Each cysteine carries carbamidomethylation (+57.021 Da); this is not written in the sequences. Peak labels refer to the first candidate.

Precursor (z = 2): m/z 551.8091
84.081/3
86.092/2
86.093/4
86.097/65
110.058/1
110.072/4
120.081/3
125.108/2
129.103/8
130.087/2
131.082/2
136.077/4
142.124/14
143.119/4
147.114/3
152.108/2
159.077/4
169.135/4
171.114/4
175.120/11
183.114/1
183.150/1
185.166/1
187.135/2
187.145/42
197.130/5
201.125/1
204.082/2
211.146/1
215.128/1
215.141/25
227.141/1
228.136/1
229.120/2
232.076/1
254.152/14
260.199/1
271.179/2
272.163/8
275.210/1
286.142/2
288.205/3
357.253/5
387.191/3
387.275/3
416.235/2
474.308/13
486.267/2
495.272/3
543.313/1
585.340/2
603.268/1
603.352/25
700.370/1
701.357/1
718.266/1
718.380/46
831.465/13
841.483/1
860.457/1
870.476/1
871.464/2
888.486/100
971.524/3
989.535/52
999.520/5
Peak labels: 175.120 is y1+; 288.205 is y2+; 387.275 is y3+; 474.308 is y4+; 603.352 is y5+; 718.380 is y6+; 831.465 is y7+; 416.235 is y7++; 888.486 is y8+; 989.535 is y9+; 495.272 is y9++; 215.141 is b2+; 272.163 is b3+; 271.179 is y2-NH3+; 585.340 is y5-H2O+; 700.370 is y6-H2O+; 701.357 is y6-NH3+; 870.476 is y8-H2O+; 871.464 is y8-NH3+; 971.524 is y9-H2O+; 486.267 is y9-H2O++; 197.130 is b2-H2O+; 254.152 is b3-H2O+; 187.145 is a2+; 131.082 is TG-CO internal; 143.119 is GL-CO internal; 159.077 is TG internal; 171.114 is GL internal; 201.125 is LD-CO internal; 229.120 is LD internal; 286.142 is GLD internal; 387.191 is TGLD internal; 86.097 is L/I immonium
Interpretation: ITGLDESVIR
Confidence: confident, 99%
Competing matches: none
Monoisotopic mass: 1101.6030 Da
Precursor error: +0.6 ppm
Matched intensity: 84%
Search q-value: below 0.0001
Precursor neutral mass: 1101.604 Da

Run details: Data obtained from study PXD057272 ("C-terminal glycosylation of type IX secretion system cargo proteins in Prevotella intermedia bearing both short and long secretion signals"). organism=Prevotella intermedia ATCC 25611 = DSM 20706. Peptides were produced with trypsin as the protease. Spectra were acquired on Orbitrap Fusion Lumos.